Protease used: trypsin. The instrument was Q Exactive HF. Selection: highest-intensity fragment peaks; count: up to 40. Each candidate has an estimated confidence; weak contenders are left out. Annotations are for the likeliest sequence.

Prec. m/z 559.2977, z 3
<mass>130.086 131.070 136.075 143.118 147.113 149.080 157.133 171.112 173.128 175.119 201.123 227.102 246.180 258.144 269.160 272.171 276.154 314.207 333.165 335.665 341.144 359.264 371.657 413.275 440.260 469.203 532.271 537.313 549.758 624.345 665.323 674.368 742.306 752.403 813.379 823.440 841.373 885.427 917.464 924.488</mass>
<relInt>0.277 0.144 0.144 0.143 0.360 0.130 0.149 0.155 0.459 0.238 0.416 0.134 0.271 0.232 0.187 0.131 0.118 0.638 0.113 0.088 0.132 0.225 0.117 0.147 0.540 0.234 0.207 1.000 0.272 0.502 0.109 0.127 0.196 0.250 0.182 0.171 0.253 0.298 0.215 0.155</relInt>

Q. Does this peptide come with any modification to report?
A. No, nothing to report.

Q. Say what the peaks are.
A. 143.118 a2 | 171.112 b2 | 175.119 y1 | 269.160 y5(2+) | 272.171 y2 | 341.144 int(PEN) | 440.260 y4 | 469.203 int(PENQ) | 537.313 y5 | 624.345 y6 | 823.440 y8

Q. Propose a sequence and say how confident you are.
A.
1. VAPENQLTAQSPPAPR 0.99

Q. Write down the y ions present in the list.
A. y1, y2, y4, y5, y6 and y8.

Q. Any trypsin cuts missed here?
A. There are none.